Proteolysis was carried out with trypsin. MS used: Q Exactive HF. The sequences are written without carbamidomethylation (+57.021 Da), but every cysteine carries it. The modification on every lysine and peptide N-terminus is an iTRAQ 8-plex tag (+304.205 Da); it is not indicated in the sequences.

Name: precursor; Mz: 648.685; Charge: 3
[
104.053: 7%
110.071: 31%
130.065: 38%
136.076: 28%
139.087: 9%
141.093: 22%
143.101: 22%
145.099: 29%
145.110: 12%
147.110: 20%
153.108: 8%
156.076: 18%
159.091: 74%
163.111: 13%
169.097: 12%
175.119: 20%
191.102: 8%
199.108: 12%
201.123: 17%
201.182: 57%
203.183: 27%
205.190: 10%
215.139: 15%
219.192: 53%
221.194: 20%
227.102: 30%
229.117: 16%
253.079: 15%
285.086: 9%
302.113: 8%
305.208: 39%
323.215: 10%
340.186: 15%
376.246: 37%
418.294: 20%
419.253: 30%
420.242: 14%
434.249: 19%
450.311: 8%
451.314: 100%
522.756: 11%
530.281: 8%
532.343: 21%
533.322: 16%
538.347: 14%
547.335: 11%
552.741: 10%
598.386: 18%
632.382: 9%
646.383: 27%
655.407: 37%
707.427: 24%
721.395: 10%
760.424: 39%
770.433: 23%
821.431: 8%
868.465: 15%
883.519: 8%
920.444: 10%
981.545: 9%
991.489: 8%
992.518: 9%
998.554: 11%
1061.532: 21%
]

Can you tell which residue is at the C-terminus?
Lysine, K.

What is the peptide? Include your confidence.
NLNNWDLN(deam)GFK (99%)

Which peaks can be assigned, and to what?
* 159.09 = immonium W
* 419.25 = b1
* 451.31 = y1
* 532.34 = b2
* 598.39 = y2
* 646.38 = b3
* 655.41 = y3
* 760.42 = b4
* 770.43 = y4
* 883.52 = y5
* 998.55 = y6
* 1061.53 = b6

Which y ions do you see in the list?
y1, y2, y3, y4, y5 and y6.

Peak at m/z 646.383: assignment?
That peak, m/z 646.383, is b3: the first 3 residues (NLN), charge 1+.

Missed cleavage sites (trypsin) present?
No missed sites.

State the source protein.
Putative RNA-binding protein 4 isoform X2 (C7M84_002401, A0A3R7MK72), residues 150 to 160.